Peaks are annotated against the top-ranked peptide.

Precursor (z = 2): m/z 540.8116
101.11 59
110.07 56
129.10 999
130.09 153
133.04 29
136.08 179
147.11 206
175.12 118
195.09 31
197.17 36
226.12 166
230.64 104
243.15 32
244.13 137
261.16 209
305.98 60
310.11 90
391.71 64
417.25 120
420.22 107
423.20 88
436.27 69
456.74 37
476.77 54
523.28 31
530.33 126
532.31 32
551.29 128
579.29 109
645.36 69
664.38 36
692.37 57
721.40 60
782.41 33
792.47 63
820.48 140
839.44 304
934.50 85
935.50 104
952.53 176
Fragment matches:
m/z 147.11: y1
m/z 261.16: y2
m/z 417.25: y4
m/z 530.33: y5
m/z 645.36: y6
m/z 782.41: y7
m/z 391.71: y7++
m/z 839.44: y8
m/z 420.22: y8++
m/z 952.53: y9
m/z 476.77: y9++
m/z 436.27: b4
m/z 551.29: b5
m/z 664.38: b6
m/z 721.40: b7
m/z 820.48: b8
m/z 934.50: b9
m/z 129.10: y1-H2O
m/z 130.09: y1-NH3
m/z 243.15: y2-H2O
m/z 244.13: y2-NH3
m/z 935.50: y9-NH3
m/z 101.11: a1
m/z 792.47: a8
m/z 532.31: precursor-NH3++
m/z 195.09: internal GH
m/z 310.11: internal GHD
m/z 423.20: internal LGHD
m/z 110.07: imm H
Match: KLGHDIGVNK
How sure: 0.99
Other possibilities: none found
Mods: none; Precursor error: -0.1 ppm; Explained intensity: 81%; Bond coverage: 9 of 9; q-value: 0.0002; Order not shown by the fragments: none

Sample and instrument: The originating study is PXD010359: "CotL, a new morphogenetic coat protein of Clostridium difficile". The sample is from Clostridioides difficile 630. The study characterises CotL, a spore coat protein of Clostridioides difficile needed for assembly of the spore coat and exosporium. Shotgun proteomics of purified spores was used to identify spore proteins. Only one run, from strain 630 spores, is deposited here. Sample details: strain: 630; material: spores; extract: total spore proteins, urea 8 M. Proteolysis was carried out with trypsin. The measurements used Q Exactive HF as the mass spectrometer and HCD for fragmentation.